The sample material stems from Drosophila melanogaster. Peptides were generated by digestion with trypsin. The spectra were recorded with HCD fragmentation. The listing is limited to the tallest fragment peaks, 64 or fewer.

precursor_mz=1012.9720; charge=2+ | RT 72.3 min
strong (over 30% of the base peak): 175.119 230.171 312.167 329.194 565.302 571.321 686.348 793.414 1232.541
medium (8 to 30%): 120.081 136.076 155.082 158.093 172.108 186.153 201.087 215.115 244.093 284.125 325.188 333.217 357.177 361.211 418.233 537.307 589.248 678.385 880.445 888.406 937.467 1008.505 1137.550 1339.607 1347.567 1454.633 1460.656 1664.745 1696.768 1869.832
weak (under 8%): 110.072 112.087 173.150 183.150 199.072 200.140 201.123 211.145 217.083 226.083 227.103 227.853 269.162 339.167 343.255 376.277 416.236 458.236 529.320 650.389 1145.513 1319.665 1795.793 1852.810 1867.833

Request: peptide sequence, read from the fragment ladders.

The neutral mass calculated from the precursor m/z 1012.9720 and charge 2+ is 2023.929 Da.

For the y series, read from the C-terminus and start from water plus a proton (19.018):
y1 175.119: +156.101 = R
y3 329.194: +154.075 = a mass that would fit G + P
y4 458.236: +129.042 = E
y5 571.321: +113.085 = L/I
y6 686.348: +115.027 = D
y8 888.406: +202.058 = a mass that would fit A + M, or D + S
y ion 1145.513: +257.107 = a mass that would fit A + W, or E + Q
y ion 1232.541: +87.028 = S
y ion 1347.567: +115.026 = D
y ion 1460.656: +113.089 = L/I
y ion 1664.745: +204.089 = a mass that would fit F + G
Step from the final y ion to the whole peptide (MH+): 360.19 = M with the terminal +229.16

b series read N-terminus first; origin at a proton (1.007):
b1 361.211: +360.204 = M with the terminal +229.16
b2 418.233: +57.022 = G
b3 565.302: +147.069 = F
b4 678.385: +113.083 = L/I
b5 793.414: +115.029 = D
b6 880.445: +87.031 = S
b7 937.467: +57.022 = G
b8 1008.505: +71.038 = A
b9 1137.550: +129.045 = E
b11 1339.607: +202.057 = a mass that would fit D + S
b12 1454.633: +115.026 = D
b14 1696.768: +242.135 = a mass that would fit E + L/I
Difference between MH+ less water and the last b ion: 310.16 = an unassigned stretch

Reading, N- to C-terminus: [+229.1629]-MGFLDSGAE<gap 202.057>DLE<gap 154.075>R (unresolved stretches are given as masses). L = Leu or Ile.

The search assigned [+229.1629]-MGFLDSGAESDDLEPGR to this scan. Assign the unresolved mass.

SD weighs 202.059, for the gap of 202.057.
PG weighs 154.074, for the gap of 154.075.
Total: 2023.936 Da calculated, 2023.929 Da from the precursor.

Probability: 99%
Ion assignments:
112.087,imm R-NH3
120.081,imm F
155.082,internal PG
158.093,y1-NH3
175.119,y1
199.072,internal ES-H2O
201.087,internal AE
215.115,y2-NH3
217.083,internal ES
227.103,internal EP
230.171,tag ion
284.125,internal EPG
312.167,y3-NH3
329.194,y3
333.217,a1
361.211,b1
418.233,b2
458.236,y4
537.307,a3
565.302,b3
571.321,y5
650.389,a4
678.385,b4
686.348,y6
793.414,b5
880.445,b6
888.406,y8
937.467,b7
1008.505,b8
1137.550,b9
1145.513,y11
1232.541,y12
1339.607,b11
1347.567,y13
1454.633,b12
1460.656,y14
1664.745,y16
1696.768,b14